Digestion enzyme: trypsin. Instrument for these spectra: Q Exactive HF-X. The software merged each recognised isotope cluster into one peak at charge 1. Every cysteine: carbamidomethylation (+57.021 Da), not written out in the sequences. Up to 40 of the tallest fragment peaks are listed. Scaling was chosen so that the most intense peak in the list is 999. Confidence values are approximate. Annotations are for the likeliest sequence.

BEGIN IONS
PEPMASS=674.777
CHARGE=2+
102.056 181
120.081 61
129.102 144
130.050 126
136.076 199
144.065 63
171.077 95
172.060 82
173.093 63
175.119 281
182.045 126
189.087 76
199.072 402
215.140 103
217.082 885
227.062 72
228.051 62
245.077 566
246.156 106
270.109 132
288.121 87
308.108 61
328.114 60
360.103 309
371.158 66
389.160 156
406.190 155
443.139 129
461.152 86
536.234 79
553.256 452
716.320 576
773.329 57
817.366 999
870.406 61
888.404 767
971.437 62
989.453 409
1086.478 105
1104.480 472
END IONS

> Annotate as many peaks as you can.
y1+ (175.119), y2+ (246.156), y3+ (406.190), y4+ (553.256), y5+ (716.320), y6+ (817.366), y7+ (888.404), y8+ (989.453), y9+ (1104.480), b2+ (245.077), b3+ (360.103), b4+ (461.152), y3-NH3+ (389.160), y4-NH3+ (536.234), y8-H2O+ (971.437), y9-H2O+ (1086.478), b2-NH3+ (228.051), b4-H2O+ (443.139), a2+ (217.082), int(TA) (173.093), int(DTA-H2O) (270.109), int(DTA) (288.121), int(FC) (308.108), imm E (102.056), imm F (120.081), imm Y (136.076)

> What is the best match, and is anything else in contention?
N[Deamidated]EDTATYFCAR
Certainty: 0.95